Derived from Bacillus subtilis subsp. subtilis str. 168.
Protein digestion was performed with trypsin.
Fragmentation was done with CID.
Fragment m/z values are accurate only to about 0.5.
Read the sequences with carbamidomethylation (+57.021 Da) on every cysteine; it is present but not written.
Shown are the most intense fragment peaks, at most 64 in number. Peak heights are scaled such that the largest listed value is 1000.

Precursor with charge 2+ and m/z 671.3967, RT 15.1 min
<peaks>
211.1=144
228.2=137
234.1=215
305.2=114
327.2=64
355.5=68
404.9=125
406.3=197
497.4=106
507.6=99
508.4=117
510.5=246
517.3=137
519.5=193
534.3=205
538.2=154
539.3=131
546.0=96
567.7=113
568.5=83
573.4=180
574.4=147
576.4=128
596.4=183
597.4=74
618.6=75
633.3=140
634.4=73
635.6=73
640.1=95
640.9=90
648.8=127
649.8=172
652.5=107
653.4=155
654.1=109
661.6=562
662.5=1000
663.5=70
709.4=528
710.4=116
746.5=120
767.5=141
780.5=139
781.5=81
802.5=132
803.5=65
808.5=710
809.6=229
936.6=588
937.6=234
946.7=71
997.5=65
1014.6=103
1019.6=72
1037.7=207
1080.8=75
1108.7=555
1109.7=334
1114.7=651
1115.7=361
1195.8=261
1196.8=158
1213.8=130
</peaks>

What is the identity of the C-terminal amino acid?
Residue: lysine (K).

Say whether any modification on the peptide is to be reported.
Nope.

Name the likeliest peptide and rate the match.
ARPATVLVQTASK [0.99]

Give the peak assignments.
{"y2 +SK": 234.1, "y3 +A": 305.2, "y4 +T": 406.3, "y5 +Q": 534.3, "y6 +V": 633.3, "y7 +L": 746.5, "y9 +TV": 946.7, "y11 +PA": 1114.7, "b2 +AR": 228.2, "b5 +PAT": 497.4, "b6 +V": 596.4, "b7 +L": 709.4, "b7++": 355.5, "b8 +V": 808.5, "b8++": 404.9, "b9 +Q": 936.6, "b10 +T": 1037.7, "b10++": 519.5, "b11 +A": 1108.7, "b12 +S": 1195.8, "y5-NH3": 517.3, "b10-H2O": 1019.6, "a11": 1080.8, "precursor-H2O++": 662.5, "b6 isotope": 597.4, "y6 isotope": 634.4, "b7 isotope": 710.4, "b8 isotope": 809.6, "b9 isotope": 937.6, "b11 isotope": 1109.7, "y11 isotope": 1115.7, "b12 isotope": 1196.8}

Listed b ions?
b2, b5, b6, b7, b8, b9, b10, b11 and b12.